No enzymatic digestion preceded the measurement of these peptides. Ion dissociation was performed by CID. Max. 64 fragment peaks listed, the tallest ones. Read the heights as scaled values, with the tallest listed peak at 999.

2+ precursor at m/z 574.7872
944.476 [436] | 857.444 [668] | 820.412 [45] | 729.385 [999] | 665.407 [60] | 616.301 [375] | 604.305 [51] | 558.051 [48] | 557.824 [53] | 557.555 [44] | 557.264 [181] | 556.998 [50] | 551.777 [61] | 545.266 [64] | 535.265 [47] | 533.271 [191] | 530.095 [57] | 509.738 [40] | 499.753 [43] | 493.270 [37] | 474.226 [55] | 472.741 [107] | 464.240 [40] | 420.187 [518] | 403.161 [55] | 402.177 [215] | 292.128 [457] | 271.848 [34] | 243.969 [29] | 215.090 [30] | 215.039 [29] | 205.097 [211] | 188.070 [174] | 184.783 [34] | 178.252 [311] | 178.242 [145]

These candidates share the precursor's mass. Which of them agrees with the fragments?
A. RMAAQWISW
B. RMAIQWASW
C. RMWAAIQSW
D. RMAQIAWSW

The peptide is RMWAAIQSW (C).

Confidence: almost certain, 99%
Labelled peaks: 729.39: b(6) | 857.44: b(7) | 420.19: y(3) | 292.13: y(2) | 944.48: b(8) | 616.30: b(5) | 402.18: y(3)-18 | 205.10: y(1) | 533.27: y(4) | 472.74: b(8)^2 | 545.27: b(4) | 403.16: y(3)-17 | 474.23: b(3) | 604.31: y(5)